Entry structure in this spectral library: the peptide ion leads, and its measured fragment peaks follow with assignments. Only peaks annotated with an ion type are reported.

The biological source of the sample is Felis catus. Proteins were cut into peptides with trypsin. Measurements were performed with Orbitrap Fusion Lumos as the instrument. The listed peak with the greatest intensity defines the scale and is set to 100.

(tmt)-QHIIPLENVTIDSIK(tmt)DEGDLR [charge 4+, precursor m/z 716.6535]
{110.071, 24} imm H,
{175.118, 22} y1+,
{183.149, 26} int. IP-CO,
{211.144, 22} int. IP,
{230.170, 36} cleaved tag,
{248.147, 15} b2++,
{288.203, 63} y2+,
{304.689, 25} b3++,
{340.186, 22} int. PLE,
{358.228, 20} b1+,
{361.231, 17} b4++,
{454.229, 18} int. PLEN,
{467.291, 15} a2+,
{495.287, 96} b2+,
{589.293, 20} y5+,
{608.371, 57} b3+,
{631.351, 25} y9++,
{688.862, 23} y10++,
{721.454, 100} b4+,
{745.403, 14} y11++,
{795.929, 62} y12++,
{845.465, 29} b13++,
{902.484, 25} y14++,
{966.999, 20} y15++,
{1023.548, 13} y16++,
{1024.048, 26} y16++ iso1,
{1072.074, 44} y17++
Conf.: very strong, 99%

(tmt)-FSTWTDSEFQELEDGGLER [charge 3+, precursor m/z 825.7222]
{120.080, 89} imm F,
{159.091, 26} imm W,
{175.118, 37} y1+,
{217.081, 34} int. TD,
{230.170, 48} cleaved tag,
{258.108, 37} int. QE,
{531.287, 100} y5+,
{565.318, 42} b3+,
{646.317, 34} y6+,
{751.394, 52} b4+,
{757.346, 19} y7-H2O+,
{775.358, 63} y7+,
{852.436, 21} b5+,
{888.436, 58} y8+,
{967.465, 54} b6+,
{1017.478, 68} y9+,
{1036.493, 37} b7-H2O+,
{1054.494, 21} b7+,
{1128.508, 19} y10-NH3+,
{1145.549, 28} y10+,
{1183.543, 86} b8+,
{1330.621, 22} b9+
Conf.: very strong, 99%

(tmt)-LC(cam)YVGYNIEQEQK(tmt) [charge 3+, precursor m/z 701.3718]
{136.075, 63} imm Y,
{230.169, 60} cleaved tag,
{278.113, 13} int. YN,
{376.275, 61} y1+,
{487.306, 26} y2-NH3+,
{503.284, 36} b2+,
{504.333, 61} y2+,
{615.365, 12} y3-H2O+,
{633.375, 59} y3+,
{638.350, 13} a3+,
{666.346, 54} b3+,
{744.407, 29} y4-NH3+,
{761.433, 51} y4+,
{765.414, 71} b4+,
{822.435, 100} b5+,
{872.465, 15} y5-H2O+,
{890.474, 47} y5+,
{957.502, 15} a6+,
{985.497, 40} b6+,
{1099.539, 91} b7+
Conf.: very strong, 99%